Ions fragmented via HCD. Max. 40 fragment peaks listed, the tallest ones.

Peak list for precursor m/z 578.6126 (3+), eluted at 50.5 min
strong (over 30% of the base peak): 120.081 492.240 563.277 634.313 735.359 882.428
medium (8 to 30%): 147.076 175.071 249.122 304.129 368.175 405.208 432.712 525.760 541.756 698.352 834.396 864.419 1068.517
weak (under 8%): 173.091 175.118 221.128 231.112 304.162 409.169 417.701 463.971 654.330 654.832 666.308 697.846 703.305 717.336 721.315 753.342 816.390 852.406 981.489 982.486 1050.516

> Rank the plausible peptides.
SSFSSGISVFTAASTER
Match confidence: high, 99%
Competing matches: nothing close

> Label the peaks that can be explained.
120.08	imm. F
147.08	a2
173.09	int TA
175.07	b2
175.12	y1
221.13	int FT-CO
231.11	int FT-H2O
249.12	int FT
304.13	b3-H2O
304.16	y2
405.21	y3
409.17	b4
432.71	y8-H2O^2
492.24	y4
525.76	y10-H2O^2
563.28	y5
634.31	y6
654.33	y13-H2O^2
654.83	y13-H2O^2 isotope
666.31	b7
697.85	y14-H2O^2
735.36	y7
753.34	b8
834.40	b9-H2O
852.41	b9
864.42	y8-H2O
882.43	y8
981.49	y9
982.49	y9 isotope
1050.52	y10-H2O

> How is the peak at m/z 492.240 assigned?
m/z 492.240 is assigned as y4, that is, the last 4 residues (STER), charge 1+.

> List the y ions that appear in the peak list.
y1, y2, y3, y4, y5, y6, y7, y8 and y9.